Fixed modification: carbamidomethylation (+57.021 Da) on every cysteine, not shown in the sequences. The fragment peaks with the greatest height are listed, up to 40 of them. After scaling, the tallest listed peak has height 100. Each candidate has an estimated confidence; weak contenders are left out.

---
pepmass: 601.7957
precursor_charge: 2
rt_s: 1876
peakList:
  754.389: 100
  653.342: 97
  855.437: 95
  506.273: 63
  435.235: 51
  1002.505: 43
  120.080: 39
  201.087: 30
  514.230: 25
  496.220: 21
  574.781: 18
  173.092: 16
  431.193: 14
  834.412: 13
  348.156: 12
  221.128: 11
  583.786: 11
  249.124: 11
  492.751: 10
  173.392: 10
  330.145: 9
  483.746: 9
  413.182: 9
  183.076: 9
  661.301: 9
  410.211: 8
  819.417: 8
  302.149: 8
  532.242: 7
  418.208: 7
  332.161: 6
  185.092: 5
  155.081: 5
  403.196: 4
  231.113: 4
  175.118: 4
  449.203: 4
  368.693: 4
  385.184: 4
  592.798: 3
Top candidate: EAFTTFAPYR
ID confidence: 0.99
Could also be: none in contention
Modifications: none; Calculated mass: 1201.5768 Da; Error: +0.1 ppm; Intensity explained: 79%; Bonds covered: 7 of 9; Source protein: LOG family protein ORF6 in fasciation locus (fas6, A0A0D8FYU0); Position in protein: 59-68; Organism: Ferrimicrobium acidiphilum; Neutral mass: 1201.577 Da
Annotated peaks: 120.080 imm(F), 173.092 a2, 175.118 y1, 183.076 b2-H2O, 201.087 b2, 221.128 int. FT-CO, 231.113 int. FT-H2O, 249.124 int. FT, 330.145 b3-H2O, 332.161 int. APY, 348.156 b3, 368.693 y6-H2O++, 418.208 y3-NH3, 431.193 b4-H2O, 435.235 y3, 449.203 b4, 492.751 y8-H2O++, 506.273 y4, 532.242 b5-H2O, 653.342 y5, 754.389 y6, 855.437 y7, 1002.505 y8

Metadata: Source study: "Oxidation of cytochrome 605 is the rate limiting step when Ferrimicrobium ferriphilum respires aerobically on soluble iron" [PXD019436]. Source species: Ferrimicrobium acidiphilum DSM 19497. Sample details: run type: fraction series; strain: DSM 19497; material: cells; fraction: basic reverse phase fraction 10. Proteolysis: trypsin. MS/MS on Orbitrap Fusion, fragmentation by HCD.